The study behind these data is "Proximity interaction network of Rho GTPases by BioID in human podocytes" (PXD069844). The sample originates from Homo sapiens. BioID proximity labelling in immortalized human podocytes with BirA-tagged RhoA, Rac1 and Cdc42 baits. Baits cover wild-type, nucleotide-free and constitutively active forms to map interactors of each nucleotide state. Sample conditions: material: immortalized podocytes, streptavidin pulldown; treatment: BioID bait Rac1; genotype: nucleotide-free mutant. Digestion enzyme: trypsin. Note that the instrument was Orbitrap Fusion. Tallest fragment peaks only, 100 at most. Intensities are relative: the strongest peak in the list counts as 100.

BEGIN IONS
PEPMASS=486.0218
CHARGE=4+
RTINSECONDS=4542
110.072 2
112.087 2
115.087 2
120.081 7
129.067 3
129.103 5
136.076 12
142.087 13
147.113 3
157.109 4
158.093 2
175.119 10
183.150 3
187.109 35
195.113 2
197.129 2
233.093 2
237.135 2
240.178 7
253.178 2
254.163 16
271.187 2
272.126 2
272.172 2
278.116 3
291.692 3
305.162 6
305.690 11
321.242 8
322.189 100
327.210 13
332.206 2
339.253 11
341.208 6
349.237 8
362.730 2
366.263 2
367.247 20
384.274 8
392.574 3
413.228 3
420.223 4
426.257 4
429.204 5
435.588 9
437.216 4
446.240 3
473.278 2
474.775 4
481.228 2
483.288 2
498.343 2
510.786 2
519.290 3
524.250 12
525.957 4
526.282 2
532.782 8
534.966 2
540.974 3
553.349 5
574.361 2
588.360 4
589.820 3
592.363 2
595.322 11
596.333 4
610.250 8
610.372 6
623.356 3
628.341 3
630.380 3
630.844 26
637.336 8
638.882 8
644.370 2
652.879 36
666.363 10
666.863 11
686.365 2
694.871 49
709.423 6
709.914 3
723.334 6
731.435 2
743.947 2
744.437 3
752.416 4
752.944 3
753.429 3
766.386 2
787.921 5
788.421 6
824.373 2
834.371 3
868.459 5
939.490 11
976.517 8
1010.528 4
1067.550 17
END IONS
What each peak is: y1 = 175.119, y2 = 322.189, y3 = 437.216, y4 = 524.250, y5 = 637.336, y6 = 766.386, y8 = 976.517, y10++ = 595.322, y11++ = 630.844, y12++ = 666.363, y13++ = 694.871, y14++ = 787.921, b2 = 254.163, b3 = 367.247, b4 = 553.349, b5 = 610.372, b5++ = 305.690, b6++ = 341.208, b9++ = 483.288, b11++ = 588.360, b11+++ = 392.574, b12++ = 652.879, b12+++ = 435.588, b13++ = 709.423, b13+++ = 473.278, b14++ = 752.944, y1-H2O = 157.109, y1-NH3 = 158.093, y2-NH3 = 305.162, y13-NH3++ = 686.365, b2-NH3 = 237.135, b3-H2O = 349.237, b5-H2O = 592.363, b6-H2O++ = 332.206, b9-NH3++ = 474.775, b12-NH3++ = 644.370, a3 = 339.253, int(GA) = 129.067, imm. R-NH3 = 112.087, imm. F = 120.081, y12++ isotope = 666.863, y14++ isotope = 788.421
Rank 1: RPIK(+58.01)GAAGRPLELSDFR
Estimated confidence: moderate
Neutral mass: 1940.058 Da